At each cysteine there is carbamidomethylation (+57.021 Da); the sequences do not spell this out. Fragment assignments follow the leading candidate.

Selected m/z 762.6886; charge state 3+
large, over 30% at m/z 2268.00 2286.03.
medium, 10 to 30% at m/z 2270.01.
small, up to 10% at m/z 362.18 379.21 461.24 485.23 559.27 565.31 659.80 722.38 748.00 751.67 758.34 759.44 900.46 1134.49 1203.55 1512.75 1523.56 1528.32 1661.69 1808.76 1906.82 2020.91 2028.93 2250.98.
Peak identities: 565.31 y5; 900.46 y8; 1203.55 y11; 1661.69 y15; 2020.91 y18; 379.21 b3; 485.23 b8(2+); 1808.76 b16; 362.18 b3-NH3; 461.24 b4-NH3; 2286.03 prec
Sequences that fit: {"QHIVFNDDNSTDPTHSMLSK": "fairly high, 90%"}
Molecular formula: C96H148N28O35S; Intensity explained: 45%; Cleavages seen: 8 of 19; Protein: Het-C-domain-containing protein (PDIGIT_LOCUS12639, A0A9W4UNZ0); Organism: Periconia digitata; Order taken from the database: Q1-H2, V4-F5, N6-D8, S10-D12, P13-H15, M17-K20

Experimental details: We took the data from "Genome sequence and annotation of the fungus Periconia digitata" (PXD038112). The sample was sourced from Periconia digitata. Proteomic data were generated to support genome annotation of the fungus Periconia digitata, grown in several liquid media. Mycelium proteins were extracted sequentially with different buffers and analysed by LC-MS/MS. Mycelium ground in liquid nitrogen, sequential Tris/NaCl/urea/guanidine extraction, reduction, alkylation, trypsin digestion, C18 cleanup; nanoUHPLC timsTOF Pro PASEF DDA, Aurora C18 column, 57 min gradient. Conditions of this sample: strain: Y3 (CNCM I-4278); material: mycelium. Digested with trypsin. Measurements were performed with timsTOF Pro as the instrument.